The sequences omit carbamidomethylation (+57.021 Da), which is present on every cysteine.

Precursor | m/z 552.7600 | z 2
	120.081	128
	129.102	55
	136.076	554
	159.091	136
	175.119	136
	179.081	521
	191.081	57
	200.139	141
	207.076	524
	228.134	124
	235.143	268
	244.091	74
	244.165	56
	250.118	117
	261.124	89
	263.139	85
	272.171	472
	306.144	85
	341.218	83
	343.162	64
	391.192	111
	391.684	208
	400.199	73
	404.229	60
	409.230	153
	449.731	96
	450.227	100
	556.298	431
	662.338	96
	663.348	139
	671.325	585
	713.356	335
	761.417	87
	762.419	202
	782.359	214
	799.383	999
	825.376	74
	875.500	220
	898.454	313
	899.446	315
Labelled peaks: 799.383 y6, 671.325 y5, 136.076 imm Y, 207.076 b1, 179.081 a1, 272.171 y2, 556.298 y4, 898.454 y7, 782.359 y6-NH3, 391.684 y6-NH3++, 409.230 y3, 200.139 internal-VQ-CO, 175.119 y1, 120.081 imm F, 228.134 internal-VQ, 391.192 y6-H2O++, 449.731 y7++, 306.144 b2, 244.091 internal-QD, 400.199 y6++, 343.162 internal-VQD
First choice: [+43.0058]-YVQDFHPR [90%]
Modified residues: carbamylation on the N-terminus
Calculated mass: 1103.5148 Da
Mass error: -8.5 ppm
Share of listed intensity explained: 70%
Protein: Protein SCO2 homolog, mitochondrial (SCO2, O43819)
Location: 180-187
Organism: Homo sapiens

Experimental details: The specimen is from Homo sapiens. Recorded for this sample: run type: fraction series; strain: HEK293; material: cells; fraction: 09. Proteolysis was carried out with trypsin. Fragmented by HCD.